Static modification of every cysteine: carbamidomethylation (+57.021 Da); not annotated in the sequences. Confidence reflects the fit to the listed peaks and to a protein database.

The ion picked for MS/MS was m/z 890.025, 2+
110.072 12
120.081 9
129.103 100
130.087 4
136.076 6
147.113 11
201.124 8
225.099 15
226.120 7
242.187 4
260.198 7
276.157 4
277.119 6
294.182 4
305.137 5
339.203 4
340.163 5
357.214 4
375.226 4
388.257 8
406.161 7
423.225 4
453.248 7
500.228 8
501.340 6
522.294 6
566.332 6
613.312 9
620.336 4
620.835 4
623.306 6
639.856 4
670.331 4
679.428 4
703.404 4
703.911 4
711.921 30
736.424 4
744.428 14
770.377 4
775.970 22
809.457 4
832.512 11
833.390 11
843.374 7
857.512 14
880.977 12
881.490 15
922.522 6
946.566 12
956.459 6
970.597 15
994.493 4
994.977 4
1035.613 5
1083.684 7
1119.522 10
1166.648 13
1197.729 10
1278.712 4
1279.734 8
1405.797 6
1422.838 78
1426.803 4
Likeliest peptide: DLKPQNLLINELGAIK (0.99)
PTMs: none
Cleavages seen: 12 of 15
Source protein: Cyclin-dependent kinase 3 (CDK3, Q00526)
Residues: 127-142
Organism: Homo sapiens
Measured neutral mass: 1778.035 Da
Stretches of unproven order: P4-Q5, N10-E11, G13-A14
Annotation: y1-H2O = 129.103; y1-NH3 = 130.087; y1 = 147.113; a2 = 201.124; int. PQ = 226.120; y2-H2O = 242.187; y2 = 260.198; b3-H2O = 339.203; int. PQN = 340.163; b3 = 357.214; y4 = 388.257; int. PQNL = 453.248; y5 = 501.340; b10-H2O^2 = 566.332; b11^2 = 639.856; y13-NH3^2 = 703.404; y13-NH3^2 M+1 = 703.911; y13^2 = 711.921; y7 = 744.428; y14^2 = 775.970; b7 = 809.457; y15^2 = 832.512; y8 = 857.512; y9 = 970.597; y10 = 1083.684; y11 = 1197.729; b11 = 1278.712; y13 = 1422.838
Apparently also in the isolation window: FEEIYPPEVAEFVYITDDTYTK [z=3] - b2 = 277.119; b3 = 406.161; y7 = 843.374; y8 = 956.459; y9 = 1119.522

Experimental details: Taxonomy: Homo sapiens. Proteolysis: trypsin. Frag. method: HCD.